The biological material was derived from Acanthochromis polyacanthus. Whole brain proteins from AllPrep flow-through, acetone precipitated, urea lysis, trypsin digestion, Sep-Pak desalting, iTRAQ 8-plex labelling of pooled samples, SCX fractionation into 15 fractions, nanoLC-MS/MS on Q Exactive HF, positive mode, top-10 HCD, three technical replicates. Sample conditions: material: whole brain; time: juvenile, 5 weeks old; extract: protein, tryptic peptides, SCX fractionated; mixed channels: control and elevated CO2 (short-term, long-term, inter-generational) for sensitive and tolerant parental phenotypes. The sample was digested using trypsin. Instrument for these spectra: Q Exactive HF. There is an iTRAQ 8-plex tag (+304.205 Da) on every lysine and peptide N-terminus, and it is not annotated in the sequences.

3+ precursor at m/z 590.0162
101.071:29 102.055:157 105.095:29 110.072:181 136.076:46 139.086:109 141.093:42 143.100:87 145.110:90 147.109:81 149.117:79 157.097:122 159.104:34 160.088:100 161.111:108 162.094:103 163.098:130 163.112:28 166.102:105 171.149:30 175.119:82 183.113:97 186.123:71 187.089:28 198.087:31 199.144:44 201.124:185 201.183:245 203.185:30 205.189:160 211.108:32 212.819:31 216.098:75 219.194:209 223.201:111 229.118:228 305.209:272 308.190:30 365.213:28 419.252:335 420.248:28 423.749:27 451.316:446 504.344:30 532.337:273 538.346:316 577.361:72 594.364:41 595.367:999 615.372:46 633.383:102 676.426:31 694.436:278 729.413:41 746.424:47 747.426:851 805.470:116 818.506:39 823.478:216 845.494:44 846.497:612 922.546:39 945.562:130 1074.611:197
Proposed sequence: NITNVVEVGSK
Conf.: 99%
Calculated monoisotopic mass: 1767.0352 Da | Precursor error: -4.7 ppm | Backbone bonds with an ion: 10 of 10 | Residues whose order the peaks leave open: none
Fragment assignments: y1 = 451.316, y2 = 538.346, y3 = 595.367, y4 = 694.436, y5 = 823.478, y6 = 922.546, b1 = 419.252, b2 = 532.337, b3 = 633.383, b4 = 747.426, b5 = 846.497, b6 = 945.562, b7 = 1074.611, y3-H2O = 577.361, y4-H2O = 676.426, y5-H2O = 805.470, b3-H2O = 615.372, b4-H2O = 729.413, a2 = 504.344, internal VG = 157.097, internal VV-CO = 171.149, internal TN-H2O = 198.087, internal VV = 199.144, internal VE-CO = 201.124, internal VE-H2O = 211.108, internal TN = 216.098, internal VE = 229.118, imm(E) = 102.055, tag ion = 305.209